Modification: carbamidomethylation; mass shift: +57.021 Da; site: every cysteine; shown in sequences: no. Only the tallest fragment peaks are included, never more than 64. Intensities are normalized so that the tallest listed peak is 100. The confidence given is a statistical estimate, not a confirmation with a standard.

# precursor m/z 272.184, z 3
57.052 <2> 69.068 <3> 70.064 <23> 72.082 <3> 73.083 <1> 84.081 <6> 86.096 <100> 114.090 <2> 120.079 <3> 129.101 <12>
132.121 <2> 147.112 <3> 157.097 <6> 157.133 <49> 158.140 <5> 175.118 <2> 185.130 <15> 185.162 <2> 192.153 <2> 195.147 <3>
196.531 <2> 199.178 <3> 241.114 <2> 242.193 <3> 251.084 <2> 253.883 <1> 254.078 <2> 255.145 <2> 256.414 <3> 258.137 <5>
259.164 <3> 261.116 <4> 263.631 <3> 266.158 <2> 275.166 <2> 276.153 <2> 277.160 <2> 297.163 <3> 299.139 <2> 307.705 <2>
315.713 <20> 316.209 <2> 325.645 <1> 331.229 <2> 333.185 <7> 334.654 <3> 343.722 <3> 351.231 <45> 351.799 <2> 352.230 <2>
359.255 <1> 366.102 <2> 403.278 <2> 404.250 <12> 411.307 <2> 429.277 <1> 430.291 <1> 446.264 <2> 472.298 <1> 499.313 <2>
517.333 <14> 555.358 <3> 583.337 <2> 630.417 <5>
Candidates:
1) LALIKEK [50%]
2) IALIKEK [50%]
Leucine and isoleucine cannot be told apart here.
Precursor neutral mass: 813.530 Da
Fragment matches (first sequence): K-NH3 immonium 84.08, L/I immonium 86.10, y1-H2O 129.10, y1 147.11, a2 157.13, b2 185.13, y2 276.15, y5^2 315.71, y6^2 351.23, y3 404.25, y4 517.33, y5 630.42

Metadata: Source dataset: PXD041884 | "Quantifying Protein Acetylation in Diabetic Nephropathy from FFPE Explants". Species: Homo sapiens. Conditions of this sample: material: kidney explant tissue (formalin-fixed paraffin-embedded); clinical group: non-diabetic control. Digestion was done with trypsin. Instrument and fragmentation method: 6550 iFunnel Q-TOF LC/MS, CID.